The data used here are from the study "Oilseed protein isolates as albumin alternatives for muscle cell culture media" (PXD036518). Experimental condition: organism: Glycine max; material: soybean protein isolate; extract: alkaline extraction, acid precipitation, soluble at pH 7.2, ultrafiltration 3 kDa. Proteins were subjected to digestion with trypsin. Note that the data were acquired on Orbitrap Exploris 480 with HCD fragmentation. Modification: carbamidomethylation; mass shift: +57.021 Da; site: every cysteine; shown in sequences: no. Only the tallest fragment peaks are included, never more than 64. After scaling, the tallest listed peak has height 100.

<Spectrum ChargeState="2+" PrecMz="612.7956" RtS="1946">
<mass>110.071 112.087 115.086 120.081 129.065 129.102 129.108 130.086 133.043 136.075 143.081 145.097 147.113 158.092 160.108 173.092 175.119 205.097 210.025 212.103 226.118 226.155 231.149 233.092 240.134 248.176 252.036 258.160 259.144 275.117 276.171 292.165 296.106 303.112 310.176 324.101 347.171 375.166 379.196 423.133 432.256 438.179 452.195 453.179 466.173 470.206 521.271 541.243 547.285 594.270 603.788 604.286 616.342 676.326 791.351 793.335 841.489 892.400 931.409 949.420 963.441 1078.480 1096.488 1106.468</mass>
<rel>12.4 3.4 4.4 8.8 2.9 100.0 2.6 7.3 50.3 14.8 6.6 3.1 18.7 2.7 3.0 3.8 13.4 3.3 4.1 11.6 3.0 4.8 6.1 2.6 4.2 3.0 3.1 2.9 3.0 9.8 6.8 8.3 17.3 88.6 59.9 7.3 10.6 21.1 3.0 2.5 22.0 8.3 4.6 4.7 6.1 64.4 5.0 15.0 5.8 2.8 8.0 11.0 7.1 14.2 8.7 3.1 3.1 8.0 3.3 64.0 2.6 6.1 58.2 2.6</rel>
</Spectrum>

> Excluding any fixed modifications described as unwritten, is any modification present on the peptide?
No.

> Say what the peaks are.
- 175.12: y(1) +R
- 432.26: y(4) +GLS
- 547.29: y(5) +D
- 676.33: y(6) +E
- 791.35: y(7) +D
- 892.40: y(8) +T
- 949.42: y(9) +G
- 1096.49: y(10) +F
- 276.17: b(2) +KF
- 793.34: b(7)
- 963.44: b(9) +GL
- 158.09: y(1)-NH3
- 931.41: y(9)-H2O
- 1078.48: y(10)-H2O
- 258.16: b(2)-H2O
- 259.14: b(2)-NH3
- 248.18: a(2)
- 603.79: parent-H2O++
- 604.29: parent-NH3++
- 112.09: imm(R-NH3)
- 120.08: imm(F)

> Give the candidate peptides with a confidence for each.
KFGTDEDGLSR, probability 0.99

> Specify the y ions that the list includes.
y1, y4, y5, y6, y7, y8, y9 and y10.